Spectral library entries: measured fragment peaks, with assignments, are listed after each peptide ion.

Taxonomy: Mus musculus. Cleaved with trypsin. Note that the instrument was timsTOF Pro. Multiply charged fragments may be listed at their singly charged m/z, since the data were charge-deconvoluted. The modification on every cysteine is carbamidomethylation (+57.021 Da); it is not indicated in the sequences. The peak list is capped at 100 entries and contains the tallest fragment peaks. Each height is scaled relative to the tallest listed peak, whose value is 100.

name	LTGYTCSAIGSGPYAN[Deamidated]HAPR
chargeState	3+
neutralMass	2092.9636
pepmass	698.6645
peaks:
(204.1379, 21)
(233.0952, 21)
(268.1379, 9)
(272.1713, 17) [y2]
(284.1587, 20)
(294.1790, 3)
(297.1162, 33)
(304.1270, 27)
(319.1712, 17)
(346.2067, 19)
(379.1598, 17)
(398.1385, 24)
(402.1447, 25)
(405.1729, 14) [internal SGPY]
(407.2215, 15)
(416.1971, 20)
(423.1801, 18)
(436.2122, 18)
(452.2489, 22)
(461.8922, 26)
(480.2657, 99) [y4]
(482.1700, 48) [internal GYTC]
(492.2398, 33) [y9^2]
(494.1702, 14)
(536.2541, 31)
(546.2415, 46)
(553.1735, 26)
(554.2932, 50)
(555.7683, 27)
(557.2728, 35)
(571.2637, 26)
(580.3129, 30)
(597.7575, 47)
(602.6136, 29)
(620.8130, 73) [y12^2]
(623.2343, 25)
(635.9863, 25)
(636.3083, 39)
(660.2659, 25)
(666.3317, 57) [y6]
(668.3329, 30)
(690.2823, 36)
(723.2697, 23)
(729.3456, 24)
(734.8331, 31)
(737.8276, 28)
(742.3069, 31)
(770.8696, 25)
(780.4349, 20)
(783.2886, 21)
(794.2804, 18)
(797.3311, 26)
(812.3687, 16) [y7-NH3]
(829.3423, 20)
(837.3405, 23)
(849.8851, 13)
(854.3635, 21) [b8]
(855.3850, 26)
(881.3868, 16)
(881.4714, 14)
(914.4286, 20)
(920.4555, 43)
(926.4333, 57)
(926.4463, 34) [y8]
(933.4181, 20)
(935.4266, 24)
(952.9693, 21)
(959.3581, 23)
(967.4222, 32)
(984.4575, 28)
(1007.5038, 23)
(1008.4922, 31)
(1009.4706, 24)
(1012.5062, 23)
(1021.5035, 17)
(1054.5358, 13)
(1061.3746, 9)
(1070.4830, 27) [y10]
(1072.5035, 13)
(1088.4438, 10)
(1110.5397, 8)
(1127.5258, 86) [y11]
(1127.5413, 49)
(1128.5084, 40)
(1129.5563, 14)
(1130.6527, 6)
(1138.5081, 8)
(1153.5042, 12)
(1195.4769, 14)
(1196.5337, 13)
(1215.5299, 15)
(1240.6132, 11) [y12]
(1292.6180, 13)
(1311.6417, 58) [y13]
(1399.7004, 11)
(1521.6167, 23)
(1559.7107, 100)
(1659.7465, 70) [y16]
(1981.8708, 48)
$$$$
ID confidence: almost certain, 98%